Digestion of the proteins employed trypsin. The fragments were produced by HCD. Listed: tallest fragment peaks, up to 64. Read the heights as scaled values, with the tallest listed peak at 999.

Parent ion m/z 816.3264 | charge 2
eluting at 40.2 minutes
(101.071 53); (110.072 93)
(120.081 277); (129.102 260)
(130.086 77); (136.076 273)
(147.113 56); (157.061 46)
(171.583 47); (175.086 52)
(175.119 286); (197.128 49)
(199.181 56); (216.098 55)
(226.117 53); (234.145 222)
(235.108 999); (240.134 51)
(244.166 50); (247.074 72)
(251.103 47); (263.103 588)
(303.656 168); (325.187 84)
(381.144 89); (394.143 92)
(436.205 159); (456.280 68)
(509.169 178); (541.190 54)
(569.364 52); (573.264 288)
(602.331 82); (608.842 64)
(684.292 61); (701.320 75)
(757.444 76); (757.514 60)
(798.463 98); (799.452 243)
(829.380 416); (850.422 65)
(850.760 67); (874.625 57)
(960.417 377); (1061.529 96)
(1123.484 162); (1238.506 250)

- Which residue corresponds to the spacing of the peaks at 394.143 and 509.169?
  For a gap of 115.026, the match is aspartate (D), with residue mass 115.027.

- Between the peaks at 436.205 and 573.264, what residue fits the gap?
  The match is histidine (H): gap 137.059, residue mass 137.059.

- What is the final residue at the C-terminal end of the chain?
  K, that is, lysine.

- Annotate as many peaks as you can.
  235.11 a2
263.10 b2
829.38 y8
960.42 y9
573.26 y5
120.08 F immonium
136.08 Y immonium
129.10 y1-H2O
1238.51 y11
234.15 y2
509.17 b4
1123.48 y10
436.21 y4
110.07 H immonium
394.14 b3
130.09 y1-NH3
701.32 y6
247.07 internal MD
684.29 y6-NH3
147.11 y1
101.07 Q immonium

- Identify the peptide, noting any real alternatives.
  * DFMDYMGAQHSDSK (prob. 99%)

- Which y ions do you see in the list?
  y1, y2, y4, y5, y6, y8, y9, y10 and y11.